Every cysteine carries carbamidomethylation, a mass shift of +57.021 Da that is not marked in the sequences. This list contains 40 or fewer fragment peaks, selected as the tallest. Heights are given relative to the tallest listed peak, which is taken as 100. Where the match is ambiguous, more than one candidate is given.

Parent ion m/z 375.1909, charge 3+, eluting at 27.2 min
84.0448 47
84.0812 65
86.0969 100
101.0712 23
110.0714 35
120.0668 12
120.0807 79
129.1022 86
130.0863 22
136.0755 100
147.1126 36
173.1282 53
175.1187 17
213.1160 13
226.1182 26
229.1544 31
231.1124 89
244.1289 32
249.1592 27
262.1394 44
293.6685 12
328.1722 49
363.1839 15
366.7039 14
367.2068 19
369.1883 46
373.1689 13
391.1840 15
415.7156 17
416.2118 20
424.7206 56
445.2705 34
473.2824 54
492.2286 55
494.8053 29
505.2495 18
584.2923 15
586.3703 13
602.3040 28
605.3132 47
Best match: QFN[Deamidated]KLTEDK
Assignment confidence: 85%
Other contenders: Q[Deamidated]FNKLTEDK - 15%
The doubt is over which residue is modified.
Calculated monoisotopic mass: 1122.5557 Da | Precursor mass error: -4.3 ppm | Explained intensity: 54% | Backbone bonds with an ion: 7 of 8 | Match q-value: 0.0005 | Taxon: Homo sapiens | Neutral mass: 1122.551 Da | Order not shown by the fragments: Q1-F2
Fragment assignments, taking the likeliest candidate:
84.0448	imm E-H2O
84.0812	imm K-NH3
86.0969	imm L/I
101.0712	a(1)
120.0807	imm F
129.1022	y(1)-H2O
130.0863	y(1)-NH3
147.1126	y(1)
244.1289	y(2)-H2O
262.1394	y(2)
367.2068	y(6)++
369.1883	precursor-H2O+++
373.1689	y(3)-H2O
391.1840	y(3)
415.7156	y(7)-H2O++
416.2118	y(7)-NH3++
424.7206	y(7)++
492.2286	y(4)
605.3132	y(5)

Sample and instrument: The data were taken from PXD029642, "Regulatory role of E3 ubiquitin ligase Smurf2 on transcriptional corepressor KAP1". Sample from Homo sapiens. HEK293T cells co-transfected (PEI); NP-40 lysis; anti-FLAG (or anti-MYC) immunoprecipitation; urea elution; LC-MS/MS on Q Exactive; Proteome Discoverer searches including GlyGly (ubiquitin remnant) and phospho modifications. Experimental condition: strain: HEK293T; material: cells; genotype: FLAG-KAP1 overexpression. Proteins were cut into peptides with trypsin. Note that the data were acquired on Q Exactive with HCD fragmentation.